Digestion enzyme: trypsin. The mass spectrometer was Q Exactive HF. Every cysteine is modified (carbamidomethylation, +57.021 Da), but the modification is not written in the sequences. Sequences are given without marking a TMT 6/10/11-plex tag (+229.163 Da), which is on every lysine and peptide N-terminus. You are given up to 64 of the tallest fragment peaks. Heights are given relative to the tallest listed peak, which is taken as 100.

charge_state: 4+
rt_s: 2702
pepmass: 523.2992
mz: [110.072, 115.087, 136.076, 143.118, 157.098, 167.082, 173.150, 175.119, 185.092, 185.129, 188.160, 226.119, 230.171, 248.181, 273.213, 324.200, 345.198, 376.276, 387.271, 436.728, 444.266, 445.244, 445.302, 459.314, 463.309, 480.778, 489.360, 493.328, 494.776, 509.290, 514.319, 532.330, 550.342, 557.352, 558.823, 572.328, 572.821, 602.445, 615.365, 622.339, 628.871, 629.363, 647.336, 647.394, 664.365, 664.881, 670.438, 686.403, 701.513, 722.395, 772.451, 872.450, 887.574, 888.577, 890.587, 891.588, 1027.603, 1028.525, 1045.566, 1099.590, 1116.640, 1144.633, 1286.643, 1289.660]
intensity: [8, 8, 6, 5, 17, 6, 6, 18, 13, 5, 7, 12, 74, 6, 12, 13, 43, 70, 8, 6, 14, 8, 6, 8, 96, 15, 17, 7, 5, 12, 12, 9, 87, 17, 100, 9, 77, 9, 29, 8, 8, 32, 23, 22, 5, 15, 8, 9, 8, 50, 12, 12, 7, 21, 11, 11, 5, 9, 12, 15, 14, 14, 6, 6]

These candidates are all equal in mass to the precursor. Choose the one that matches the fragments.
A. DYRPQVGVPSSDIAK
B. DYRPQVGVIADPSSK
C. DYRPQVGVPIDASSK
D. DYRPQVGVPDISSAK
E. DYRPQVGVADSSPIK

B fits best.

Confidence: 99%
Assignments:
* 463.309 = y2
* 550.342 = y3
* 572.821 = b8++
* 230.171 = tag ion
* 376.276 = y1
* 722.395 = b11++
* 345.198 = b1
* 629.363 = b9++
* 647.336 = b3-NH3
* 647.394 = y4
* 157.098 = int. VG
* 664.881 = b10++
* 1144.633 = b8
* 1116.640 = a8
* 185.092 = int. PS
* 324.200 = y4++
* 226.119 = int. PQ
* 1045.566 = b7
* 872.450 = b5-NH3
* 532.330 = y3-H2O
* 445.244 = b5++
* 136.076 = imm Y
* 436.728 = b5-NH3++
* 445.302 = y2-H2O
* 167.082 = int. PS-H2O
* 664.365 = b3
* 494.776 = b6++
* 1027.603 = y8-H2O
* 185.129 = int. IA